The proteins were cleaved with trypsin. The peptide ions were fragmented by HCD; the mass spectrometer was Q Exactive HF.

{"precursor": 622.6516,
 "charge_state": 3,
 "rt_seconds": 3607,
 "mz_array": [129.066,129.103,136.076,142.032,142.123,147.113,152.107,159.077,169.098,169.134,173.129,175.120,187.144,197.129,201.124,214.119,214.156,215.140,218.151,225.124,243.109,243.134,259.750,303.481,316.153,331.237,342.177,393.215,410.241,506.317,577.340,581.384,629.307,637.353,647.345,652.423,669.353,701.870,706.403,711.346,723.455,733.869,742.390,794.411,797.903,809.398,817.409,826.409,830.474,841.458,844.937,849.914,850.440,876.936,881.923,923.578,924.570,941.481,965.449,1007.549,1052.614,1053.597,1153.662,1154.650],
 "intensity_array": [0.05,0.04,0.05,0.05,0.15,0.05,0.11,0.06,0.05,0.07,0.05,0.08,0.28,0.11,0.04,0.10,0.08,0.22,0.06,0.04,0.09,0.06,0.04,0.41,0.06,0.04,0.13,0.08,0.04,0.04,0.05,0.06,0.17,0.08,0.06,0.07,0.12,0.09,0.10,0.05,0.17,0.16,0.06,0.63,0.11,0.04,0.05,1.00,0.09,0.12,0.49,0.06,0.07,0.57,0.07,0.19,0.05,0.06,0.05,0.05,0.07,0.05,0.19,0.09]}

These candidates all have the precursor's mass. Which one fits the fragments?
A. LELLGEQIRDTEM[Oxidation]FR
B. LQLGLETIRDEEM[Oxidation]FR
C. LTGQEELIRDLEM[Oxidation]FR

Choose C, LTGQEELIRDLEM[Oxidation]FR. Per candidate, the matched b and y ions number 4 for A, 2 for B and 8 for C.

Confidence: 99%
Explained peaks:
y1: 175.120
a2: 187.144
b2-18: 197.129
b2: 215.140
y10-64^2: 637.353
y10^2: 669.353
y11-64^2: 701.870
y5: 711.346
y11^2: 733.869
y13-64^2: 794.411
y12^2: 797.903
y13-18^2: 817.409
y13^2: 826.409
y14-64^2: 844.937
y14^2: 876.936
y7-17: 965.449
Looks chimeric with: VNQIGTVTESIAAHLLAK, 3+, precursor 622.35. Ions: y1 147.113, b2 214.119, y2 218.151, y3 331.237, b3 342.177, y7 723.455, y10 1052.614, y11 1153.662